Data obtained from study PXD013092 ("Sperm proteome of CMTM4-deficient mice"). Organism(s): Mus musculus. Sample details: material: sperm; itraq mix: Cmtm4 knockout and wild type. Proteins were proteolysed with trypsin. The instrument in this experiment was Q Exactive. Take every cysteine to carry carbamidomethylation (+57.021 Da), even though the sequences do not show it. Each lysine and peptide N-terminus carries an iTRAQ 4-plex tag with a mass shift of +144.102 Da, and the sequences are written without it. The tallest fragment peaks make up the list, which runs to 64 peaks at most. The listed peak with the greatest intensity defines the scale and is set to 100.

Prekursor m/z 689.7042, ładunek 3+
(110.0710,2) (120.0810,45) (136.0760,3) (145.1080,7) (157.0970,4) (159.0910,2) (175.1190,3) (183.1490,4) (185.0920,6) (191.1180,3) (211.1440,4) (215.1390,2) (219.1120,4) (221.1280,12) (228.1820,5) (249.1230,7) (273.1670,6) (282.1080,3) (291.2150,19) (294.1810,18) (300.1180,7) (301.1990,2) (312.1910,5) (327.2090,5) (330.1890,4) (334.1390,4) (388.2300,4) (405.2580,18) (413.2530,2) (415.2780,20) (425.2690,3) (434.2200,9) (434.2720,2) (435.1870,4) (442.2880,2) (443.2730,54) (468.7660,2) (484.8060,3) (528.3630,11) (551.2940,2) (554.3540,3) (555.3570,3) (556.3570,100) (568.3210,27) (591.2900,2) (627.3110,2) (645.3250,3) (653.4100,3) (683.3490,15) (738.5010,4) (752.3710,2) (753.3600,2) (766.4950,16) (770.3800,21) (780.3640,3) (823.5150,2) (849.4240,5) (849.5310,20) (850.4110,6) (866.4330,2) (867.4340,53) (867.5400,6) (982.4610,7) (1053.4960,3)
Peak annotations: 556.36 -> b4 | 443.27 -> b3 | 867.43 -> y6 | 120.08 -> F immonium | 568.32 -> y3 | 770.38 -> y5 | 849.53 -> b7-18 | 415.28 -> a3 | 291.22 -> y1 | 405.26 -> y2 | 294.18 -> int PLT-18 | 766.50 -> b6 | 683.35 -> y4 | 221.13 -> int TF-28 | 528.36 -> a4 | 434.22 -> y6^2+ | 300.12 -> int DPS | 145.11 -> tag ion | 982.46 -> y7 | 249.12 -> int TF | 185.09 -> int PS | 273.17 -> b1 | 850.41 -> y6-17 | 867.54 -> b7 | 849.42 -> y6-18 | 312.19 -> int PLT | 183.15 -> int LP-28 | 330.19 -> b2 | 435.19 -> int TFAD | 388.23 -> y2-17 | 334.14 -> int FAD | 157.10 -> int PS-28 | 219.11 -> int FA | 211.14 -> int LP | 738.50 -> a6 | 136.08 -> Y immonium | 191.12 -> int FA-28 | 653.41 -> b5 | 645.33 -> int PLTFAD | 1053.50 -> y8 | 282.11 -> int DPS-18 | 752.37 -> y5-18 | 551.29 -> y3-17 | 753.36 -> y5-17 | 215.14 -> int LT
Best match: QGLLPLTFADPSDYNK
Match confidence: firm
PTMs: only the fixed ones; Theoretical neutral mass: 2066.0928 Da; Error: -1.0 ppm; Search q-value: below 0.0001; Protein: Aconitate hydratase, mitochondrial (Aco2, Q99KI0); Residues the ladder does not order: none